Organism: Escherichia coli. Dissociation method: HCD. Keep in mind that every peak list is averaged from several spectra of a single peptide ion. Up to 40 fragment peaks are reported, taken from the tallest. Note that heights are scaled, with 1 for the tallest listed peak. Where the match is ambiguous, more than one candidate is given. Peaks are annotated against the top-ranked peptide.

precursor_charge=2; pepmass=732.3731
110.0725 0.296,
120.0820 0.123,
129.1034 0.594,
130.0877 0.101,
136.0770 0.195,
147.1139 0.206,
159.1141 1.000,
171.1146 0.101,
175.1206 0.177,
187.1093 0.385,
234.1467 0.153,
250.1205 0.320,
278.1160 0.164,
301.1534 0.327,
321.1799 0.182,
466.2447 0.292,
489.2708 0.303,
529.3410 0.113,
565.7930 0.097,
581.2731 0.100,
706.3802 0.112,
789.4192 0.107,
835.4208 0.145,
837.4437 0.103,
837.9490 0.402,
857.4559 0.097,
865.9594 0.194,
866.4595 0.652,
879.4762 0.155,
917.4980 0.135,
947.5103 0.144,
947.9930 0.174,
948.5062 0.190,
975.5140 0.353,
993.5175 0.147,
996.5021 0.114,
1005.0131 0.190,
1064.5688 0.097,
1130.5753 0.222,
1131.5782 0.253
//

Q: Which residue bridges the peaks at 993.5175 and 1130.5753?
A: Delta = 137.0578; match: histidine (H) (residue mass 137.0589).

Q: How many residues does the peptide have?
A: Its length is 12 residues.

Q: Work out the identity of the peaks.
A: 175.1206 y1 +R, 466.2447 y3 +YQ, 581.2731 y4 +D, 879.4762 y7 +GKI, 993.5175 y8 +N, 1130.5753 y9 +H, 565.7930 y9++, 975.5140 y8-H2O, 866.4595 b8-NH3, 110.0725 immonium H, 136.0770 immonium Y, 1131.5782 y9 isotope

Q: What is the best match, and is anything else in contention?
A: GYIHNGKIDYQR [almost certain]

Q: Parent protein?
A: L-asparaginase 2 (ansB, P00805), residues 202 to 213.

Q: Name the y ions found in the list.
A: y1, y3, y4, y7, y8 and y9.

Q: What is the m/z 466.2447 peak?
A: The peak at m/z 466.2447 belongs to y3, i.e. the last 3 residues (YQR), charge 1+.